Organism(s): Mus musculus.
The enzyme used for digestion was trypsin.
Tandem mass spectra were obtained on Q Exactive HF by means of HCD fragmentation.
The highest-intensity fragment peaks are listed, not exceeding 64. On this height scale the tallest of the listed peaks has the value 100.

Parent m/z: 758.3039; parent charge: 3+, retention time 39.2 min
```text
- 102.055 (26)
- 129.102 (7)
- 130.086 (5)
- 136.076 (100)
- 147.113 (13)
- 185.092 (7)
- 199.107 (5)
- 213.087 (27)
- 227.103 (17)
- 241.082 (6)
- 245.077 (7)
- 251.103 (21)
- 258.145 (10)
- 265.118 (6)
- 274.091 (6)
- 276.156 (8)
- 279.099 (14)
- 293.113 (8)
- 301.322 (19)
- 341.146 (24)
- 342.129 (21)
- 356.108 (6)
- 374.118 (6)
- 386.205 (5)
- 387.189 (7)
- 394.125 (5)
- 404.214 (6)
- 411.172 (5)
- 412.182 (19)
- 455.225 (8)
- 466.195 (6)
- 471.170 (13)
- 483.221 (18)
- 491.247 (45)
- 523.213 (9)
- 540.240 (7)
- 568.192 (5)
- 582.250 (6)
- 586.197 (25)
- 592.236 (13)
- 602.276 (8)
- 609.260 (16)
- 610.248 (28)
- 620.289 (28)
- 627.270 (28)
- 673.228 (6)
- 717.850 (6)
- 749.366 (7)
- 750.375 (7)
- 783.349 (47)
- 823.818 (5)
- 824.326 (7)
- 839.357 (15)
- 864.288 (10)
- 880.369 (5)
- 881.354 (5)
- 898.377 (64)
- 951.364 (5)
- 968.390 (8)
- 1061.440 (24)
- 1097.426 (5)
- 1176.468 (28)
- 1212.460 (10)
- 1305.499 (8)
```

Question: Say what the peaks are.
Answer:
- 102.06: imm E
- 129.10: y_1-H2O
- 130.09: y_1-NH3
- 136.08: imm Y
- 147.11: y_1
- 185.09: int SP
- 199.11: a_2
- 213.09: int PD
- 227.10: b_2
- 245.08: int DE
- 251.10: int DY-CO
- 258.15: y_2-H2O
- 265.12: int YE-CO
- 276.16: y_2
- 279.10: int DY
- 293.11: int YE
- 341.15: b_3
- 342.13: int PDE
- 356.11: int DEE-H2O
- 374.12: int DEE
- 386.21: y_3-H2O
- 387.19: y_3-NH3
- 394.13: int DYD
- 404.21: y_3
- 412.18: b_4
- 455.23: a_5
- 466.20: b_5-NH3
- 471.17: int PDEE
- 483.22: b_5
- 491.25: y_4
- 523.21: b_6-NH3
- 540.24: b_6
- 586.20: int PDEED
- 602.28: y_5-H2O
- 609.26: b_7-H2O
- 610.25: b_7-NH3
- 620.29: y_5
- 627.27: b_7
- 783.35: y_6
- 823.82: y_13(2+)
- 824.33: y_13(2+) isotope
- 839.36: b_9
- 880.37: y_7-H2O
- 881.35: y_7-NH3
- 898.38: y_7
- 951.36: b_10-NH3
- 968.39: b_10
- 1061.44: y_8
- 1097.43: b_11
- 1176.47: y_9
- 1212.46: b_12
- 1305.50: y_10

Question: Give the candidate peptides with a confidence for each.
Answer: {"PENAAGSPDEEDYDYESQEK": "secure"}

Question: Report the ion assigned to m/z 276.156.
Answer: That peak, m/z 276.156, is y_2: the last 2 residues (EK), charge 1+.

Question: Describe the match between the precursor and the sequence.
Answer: Compared with the calculated m/z (758.3049), the error amounts to -1.3 ppm.

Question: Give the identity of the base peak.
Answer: Ion imm Y is the peak at m/z 136.076: the immonium ion of tyrosine.